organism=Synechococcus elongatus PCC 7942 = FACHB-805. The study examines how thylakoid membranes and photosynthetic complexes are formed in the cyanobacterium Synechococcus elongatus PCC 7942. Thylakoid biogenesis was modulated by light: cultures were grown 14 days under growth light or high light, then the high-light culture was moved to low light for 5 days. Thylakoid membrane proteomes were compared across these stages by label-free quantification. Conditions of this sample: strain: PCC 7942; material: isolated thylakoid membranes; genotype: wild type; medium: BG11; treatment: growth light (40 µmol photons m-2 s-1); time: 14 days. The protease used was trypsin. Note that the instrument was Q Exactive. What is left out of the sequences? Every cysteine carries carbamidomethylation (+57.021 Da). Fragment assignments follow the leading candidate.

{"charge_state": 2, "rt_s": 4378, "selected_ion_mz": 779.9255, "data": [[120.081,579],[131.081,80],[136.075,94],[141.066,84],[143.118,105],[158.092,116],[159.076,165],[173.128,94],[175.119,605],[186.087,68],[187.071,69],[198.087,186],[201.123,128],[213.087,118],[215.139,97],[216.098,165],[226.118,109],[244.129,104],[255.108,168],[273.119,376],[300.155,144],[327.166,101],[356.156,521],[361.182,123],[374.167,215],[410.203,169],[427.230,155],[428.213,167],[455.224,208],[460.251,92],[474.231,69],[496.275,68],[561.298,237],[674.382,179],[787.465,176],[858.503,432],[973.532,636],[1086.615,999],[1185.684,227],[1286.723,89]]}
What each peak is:
y10 1086.62
y9 973.53
y1 175.12
b4-H2O 356.16
y8 858.50
b3 273.12
y5 561.30
y11 1185.68
b4 374.17
b5-H2O 455.22
internal-NT-H2O 198.09
y6 674.38
y7 787.47
b3-H2O 255.11
b2 159.08
internal-NT 216.10
internal-IDA 300.16
internal-TV 201.12
y3 361.18
y1-NH3 158.09
internal-LT 215.14
internal-TV-CO 173.13
y4 460.25
y12 1286.72
b2-H2O 141.07
a2 131.08
internal-DA 187.07
What it could be: {"TGNTVIDALLTVADR": "99%"}
Modified residues: none | Bonds covered: 12 of 14 | Protein: UDP-N-acetylglucosamine 2-epimerase (non-hydrolyzing) (Synpcc7942_0552, Q31QT5) | Protein positions: 173-187 | Protein's organism: Synechococcus elongatus